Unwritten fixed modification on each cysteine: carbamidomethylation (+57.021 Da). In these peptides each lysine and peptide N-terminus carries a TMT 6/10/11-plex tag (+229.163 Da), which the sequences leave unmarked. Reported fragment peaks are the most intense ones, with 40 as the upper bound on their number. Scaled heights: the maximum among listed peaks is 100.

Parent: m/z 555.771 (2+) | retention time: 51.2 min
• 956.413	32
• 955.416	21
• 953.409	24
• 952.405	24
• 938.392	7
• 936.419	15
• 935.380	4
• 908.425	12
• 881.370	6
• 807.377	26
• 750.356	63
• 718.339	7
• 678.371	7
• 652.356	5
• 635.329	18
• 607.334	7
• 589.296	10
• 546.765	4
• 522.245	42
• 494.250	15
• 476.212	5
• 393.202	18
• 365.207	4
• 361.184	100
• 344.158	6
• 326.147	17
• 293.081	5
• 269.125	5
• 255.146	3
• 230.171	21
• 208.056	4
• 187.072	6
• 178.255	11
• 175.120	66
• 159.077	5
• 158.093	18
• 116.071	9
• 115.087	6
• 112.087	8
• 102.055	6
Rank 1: M(+31.99)ELDGER
Conf.: high, 90%
Mods: dioxidation on M1; Explained intensity: 72%; Residues the ladder does not order: none
Labelled peaks: 102.055: imm E, 112.087: imm R-NH3, 158.093: y(1)-NH3, 159.077: int. GE-CO, 175.120: y(1), 187.072: int. GE, 230.171: whole tag, 344.158: y(3)-NH3, 361.184: y(3), 365.207: a(1), 393.202: b(1), 476.212: y(4), 494.250: a(2), 522.245: b(2), 546.765: parent-H2O²⁺, 589.296: y(5), 607.334: a(3), 635.329: b(3), 718.339: y(6), 750.356: b(4), 807.377: b(5), 908.425: a(6), 936.419: b(6)

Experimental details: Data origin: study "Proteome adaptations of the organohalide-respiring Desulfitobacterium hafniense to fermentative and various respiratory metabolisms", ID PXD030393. The specimen is from Desulfitobacterium hafniense DCB-2. The sample: strain: DCB-2; material: cells; extract: OFF-Gel peptide fraction; fraction: 01. The proteins underwent trypsin digestion. The instrument was Orbitrap Fusion Lumos, and the fragmentation method was HCD.